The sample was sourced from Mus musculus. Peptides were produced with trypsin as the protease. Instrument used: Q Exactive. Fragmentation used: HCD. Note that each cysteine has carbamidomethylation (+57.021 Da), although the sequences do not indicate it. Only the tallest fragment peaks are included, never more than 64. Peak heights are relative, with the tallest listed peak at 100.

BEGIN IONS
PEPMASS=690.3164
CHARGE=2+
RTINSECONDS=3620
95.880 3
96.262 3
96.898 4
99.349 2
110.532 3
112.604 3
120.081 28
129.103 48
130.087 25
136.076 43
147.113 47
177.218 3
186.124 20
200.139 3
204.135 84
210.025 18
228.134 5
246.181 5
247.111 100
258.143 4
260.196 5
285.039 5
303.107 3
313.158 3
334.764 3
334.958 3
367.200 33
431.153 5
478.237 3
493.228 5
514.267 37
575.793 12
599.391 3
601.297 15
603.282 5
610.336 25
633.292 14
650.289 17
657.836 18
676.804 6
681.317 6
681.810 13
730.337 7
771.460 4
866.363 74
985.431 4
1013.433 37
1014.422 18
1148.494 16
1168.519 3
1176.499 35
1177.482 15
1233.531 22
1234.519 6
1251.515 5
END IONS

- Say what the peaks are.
  - 120.081: imm(F)
- 129.103: y(1)-H2O
- 130.087: y(1)-NH3
- 136.076: imm(Y)
- 147.113: y(1)
- 186.124: y(2)-H2O
- 204.135: y(2)
- 367.200: y(3)
- 478.237: b(4)
- 514.267: y(4)
- 603.282: y(10)++
- 650.289: b(6)
- 681.317: parent-H2O++
- 681.810: parent-NH3++
- 730.337: y(6)
- 866.363: b(8)
- 1013.433: b(9)
- 1176.499: b(10)
- 1233.531: b(11)

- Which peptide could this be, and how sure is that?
  - SSFRGDTN[+0.9840]FYGK [99%]

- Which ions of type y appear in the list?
  y1, y2, y3, y4, y6 and y10.